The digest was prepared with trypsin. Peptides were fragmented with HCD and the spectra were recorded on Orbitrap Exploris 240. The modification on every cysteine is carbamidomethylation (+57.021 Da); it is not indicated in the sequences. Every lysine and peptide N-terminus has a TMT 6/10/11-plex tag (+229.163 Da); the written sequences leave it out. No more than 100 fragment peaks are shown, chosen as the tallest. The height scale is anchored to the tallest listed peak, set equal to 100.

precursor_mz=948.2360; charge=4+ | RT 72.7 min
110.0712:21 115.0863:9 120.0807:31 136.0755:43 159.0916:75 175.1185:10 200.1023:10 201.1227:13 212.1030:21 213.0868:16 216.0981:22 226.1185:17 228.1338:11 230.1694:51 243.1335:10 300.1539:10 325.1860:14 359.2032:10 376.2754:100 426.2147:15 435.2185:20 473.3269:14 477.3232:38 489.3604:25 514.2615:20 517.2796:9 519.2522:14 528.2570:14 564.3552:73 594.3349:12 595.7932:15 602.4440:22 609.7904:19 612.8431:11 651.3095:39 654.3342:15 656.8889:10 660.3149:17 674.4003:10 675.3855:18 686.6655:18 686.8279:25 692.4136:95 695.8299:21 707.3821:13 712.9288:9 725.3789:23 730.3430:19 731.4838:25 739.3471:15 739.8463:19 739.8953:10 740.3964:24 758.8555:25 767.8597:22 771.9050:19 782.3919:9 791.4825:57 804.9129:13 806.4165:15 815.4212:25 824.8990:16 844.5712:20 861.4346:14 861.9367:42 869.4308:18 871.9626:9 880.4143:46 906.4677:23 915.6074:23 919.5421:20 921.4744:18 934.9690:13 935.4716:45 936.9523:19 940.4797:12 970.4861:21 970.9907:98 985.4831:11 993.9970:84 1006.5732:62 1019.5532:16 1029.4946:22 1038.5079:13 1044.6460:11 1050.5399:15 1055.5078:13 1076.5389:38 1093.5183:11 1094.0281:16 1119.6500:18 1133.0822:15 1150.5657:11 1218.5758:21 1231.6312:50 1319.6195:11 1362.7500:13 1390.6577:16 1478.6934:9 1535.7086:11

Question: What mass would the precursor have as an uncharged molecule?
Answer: Subtract 1.00728 from the m/z and multiply the result by 4: 3788.915 Da.

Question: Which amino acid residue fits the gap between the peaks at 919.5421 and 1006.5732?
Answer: The step is 87.0311; serine (S) has residue mass 87.0320 and matches it.

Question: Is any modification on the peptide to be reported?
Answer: No, nothing to report.

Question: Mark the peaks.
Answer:
mz,ion
110.0712,imm(H)
136.0755,imm(Y)
159.0916,imm(W)
200.1023,int. AQ
201.1227,int. LS
216.0981,int. SQ
226.1185,int. PQ
228.1338,int. LN
230.1694,whole tag
243.1335,int. LE
300.1539,int. LEG
376.2754,y1+
426.2147,b7-H2O++
435.2185,b7++
477.3232,y2+
517.2796,b3+
519.2522,b8-H2O++
528.2570,b8++
564.3552,y3+
609.7904,b9++
651.3095,b10-H2O++
654.3342,b4+
660.3149,b10++
674.4003,y4-H2O+
675.3855,y4-NH3+
686.8279,b11-H2O++
692.4136,y4+
695.8299,b11++
725.3789,b5+
730.3430,b12-H2O++
739.3471,b12++
739.8463,b12++ M+1
758.8555,b13-H2O++
767.8597,b13++
782.3919,b6+
791.4825,y5+
869.4308,b7+
880.4143,b15++
919.5421,y6+
936.9523,b16++
1006.5732,y7+
1029.4946,b18++
1055.5078,b8+
1093.5183,b19++
1094.0281,b19++ M+1
1119.6500,y8+
1218.5758,b9+
1319.6195,b10+
1362.7500,y10+
1390.6577,b11+

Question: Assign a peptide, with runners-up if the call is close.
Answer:
- EASHAGSWYTASGPQLNAQLEGWLSQVQSTK, probability 0.99

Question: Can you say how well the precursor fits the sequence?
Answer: Calc. m/z 948.2364, error -0.4 ppm.